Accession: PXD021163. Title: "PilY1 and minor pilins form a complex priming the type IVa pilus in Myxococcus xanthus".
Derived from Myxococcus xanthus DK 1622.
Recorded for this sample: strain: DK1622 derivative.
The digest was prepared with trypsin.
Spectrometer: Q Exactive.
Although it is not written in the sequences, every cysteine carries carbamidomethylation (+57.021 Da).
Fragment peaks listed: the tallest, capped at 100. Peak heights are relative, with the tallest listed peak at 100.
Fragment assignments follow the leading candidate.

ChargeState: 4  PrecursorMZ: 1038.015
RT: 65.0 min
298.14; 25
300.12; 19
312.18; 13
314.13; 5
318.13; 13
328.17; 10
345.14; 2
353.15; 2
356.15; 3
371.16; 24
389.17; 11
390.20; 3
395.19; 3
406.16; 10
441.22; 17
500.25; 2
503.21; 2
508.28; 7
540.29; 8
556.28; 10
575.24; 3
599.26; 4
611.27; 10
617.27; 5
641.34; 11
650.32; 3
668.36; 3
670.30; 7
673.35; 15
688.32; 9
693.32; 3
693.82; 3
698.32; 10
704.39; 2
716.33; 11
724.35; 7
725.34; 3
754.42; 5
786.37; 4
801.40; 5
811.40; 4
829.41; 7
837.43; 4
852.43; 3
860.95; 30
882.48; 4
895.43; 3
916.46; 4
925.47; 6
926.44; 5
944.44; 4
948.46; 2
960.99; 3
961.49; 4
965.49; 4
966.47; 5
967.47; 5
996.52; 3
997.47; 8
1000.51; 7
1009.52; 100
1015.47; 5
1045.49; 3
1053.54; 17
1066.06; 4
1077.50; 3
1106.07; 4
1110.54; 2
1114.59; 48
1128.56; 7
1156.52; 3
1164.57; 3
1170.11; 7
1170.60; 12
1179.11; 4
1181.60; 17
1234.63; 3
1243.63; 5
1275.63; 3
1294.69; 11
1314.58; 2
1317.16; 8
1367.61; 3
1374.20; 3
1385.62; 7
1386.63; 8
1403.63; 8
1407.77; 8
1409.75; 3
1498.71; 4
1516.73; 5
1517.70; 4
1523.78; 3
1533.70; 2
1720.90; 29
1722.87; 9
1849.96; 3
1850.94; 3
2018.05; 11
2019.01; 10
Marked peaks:
- 298.14: PAE internal
- 300.12: b(3)-H2O
- 312.18: y(2)
- 314.13: PTD internal
- 318.13: b(3)
- 328.17: PMV internal
- 356.15: EEP internal
- 371.16: b(4)-H2O
- 389.17: b(4)
- 390.20: IFE internal
- 395.19: PAEP internal
- 406.16: FEE internal
- 441.22: y(3)
- 503.21: FEEP internal
- 508.28: PIPAE internal
- 540.29: y(4)
- 556.28: PMVLD internal
- 611.27: PAEPTD internal
- 641.34: y(5)
- 668.36: PTDLLQ internal
- 673.35: y(18)+++
- 698.32: b(7)-H2O
- 704.39: y(12)++
- 716.33: b(7)
- 754.42: y(6)
- 811.40: b(8)-H2O
- 829.41: b(8)
- 852.43: y(15)-NH3++
- 860.95: y(15)++
- 882.48: y(7)
- 916.46: y(16)-H2O++
- 925.47: y(16)++
- 926.44: b(9)-H2O
- 944.44: b(9)
- 960.99: y(17)++
- 961.49: y(17)++ isotope
- 996.52: y(8)
- 1000.51: y(18)-H2O++
- 1009.52: y(18)++
- 1045.49: b(10)
- 1053.54: y(9)
- 1066.06: y(19)++
- 1106.07: y(20)-NH3++
- 1114.59: y(20)++
- 1156.52: b(11)-H2O
- 1164.57: y(10)-NH3
- 1170.11: y(21)-H2O++
- 1170.60: y(21)-NH3++
- 1179.11: y(21)++
- 1181.60: y(10)
- 1234.63: y(22)-H2O++
- 1243.63: y(22)++
- 1294.69: y(11)
- 1314.58: b(13)-H2O
- 1317.16: y(23)++
- 1385.62: b(14)-H2O
- 1386.63: b(14)-H2O isotope
- 1403.63: b(14)
- 1407.77: y(12)
- 1498.71: b(15)-H2O
- 1516.73: b(15)
- 1720.90: y(15)
- 1849.96: y(16)
- 2018.05: y(18)
Best candidate: SETAPMVLDTEGTAIFEEPIPAEPTDLLQGNQLTVEHR
Match confidence: firm
Share of listed intensity explained: 82%; Bond coverage: 27 of 37; Source protein: Lipoprotein (MXAN_6709, Q1CXP7); Location: 107-144; Organism: Myxococcus xanthus; Order not fixed by the main ion series: S1-T3, P5-V7, E11-A14, P24-D26, H37-R38